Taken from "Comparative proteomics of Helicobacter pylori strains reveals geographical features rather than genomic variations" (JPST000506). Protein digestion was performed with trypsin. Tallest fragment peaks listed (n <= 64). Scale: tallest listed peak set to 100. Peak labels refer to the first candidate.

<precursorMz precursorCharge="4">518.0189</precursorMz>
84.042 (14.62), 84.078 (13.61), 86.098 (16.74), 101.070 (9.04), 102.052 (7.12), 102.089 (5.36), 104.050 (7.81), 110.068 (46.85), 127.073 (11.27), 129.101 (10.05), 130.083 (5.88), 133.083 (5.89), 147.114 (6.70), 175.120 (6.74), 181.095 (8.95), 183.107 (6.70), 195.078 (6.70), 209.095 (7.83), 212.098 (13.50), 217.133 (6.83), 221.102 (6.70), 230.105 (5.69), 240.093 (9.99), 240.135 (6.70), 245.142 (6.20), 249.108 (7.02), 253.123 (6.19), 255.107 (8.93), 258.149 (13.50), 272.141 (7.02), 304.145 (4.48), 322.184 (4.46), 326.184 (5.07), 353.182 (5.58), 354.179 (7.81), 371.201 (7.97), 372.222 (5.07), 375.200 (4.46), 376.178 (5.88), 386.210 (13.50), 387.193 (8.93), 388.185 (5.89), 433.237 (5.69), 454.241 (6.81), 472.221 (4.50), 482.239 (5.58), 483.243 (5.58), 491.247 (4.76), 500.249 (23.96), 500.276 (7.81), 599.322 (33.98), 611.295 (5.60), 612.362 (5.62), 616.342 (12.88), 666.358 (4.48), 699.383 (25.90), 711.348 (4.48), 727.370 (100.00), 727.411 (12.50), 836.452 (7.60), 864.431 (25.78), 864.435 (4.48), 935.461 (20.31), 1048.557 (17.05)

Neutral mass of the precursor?
2068.046 Da, from (m/z − 1.00728) × 4.

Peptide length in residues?
17 residues long.

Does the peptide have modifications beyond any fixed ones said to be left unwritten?
No, none.

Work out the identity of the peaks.
y1+ at 147.114 | b3+ at 371.201 | b4+ at 500.249 | b5+ at 599.322 | b6+ at 727.370 | b7+ at 864.431 | b8+ at 935.461 | b9+ at 1048.557 | y1-H2O+ at 129.101 | y2-H2O+ at 258.149 | y3-H2O+ at 386.210 | y3-NH3+ at 387.193 | y4-NH3+ at 500.276 | b2-NH3+ at 255.107 | b3-NH3+ at 354.179 | b4-H2O+ at 482.239 | a6+ at 699.383 | immonium L/I at 86.098 | immonium Q at 101.070 | immonium H at 110.068

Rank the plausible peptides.
DRVEVQHALMPFELQEK
How sure: firm

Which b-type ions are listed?
b3, b4, b5, b6, b7, b8 and b9.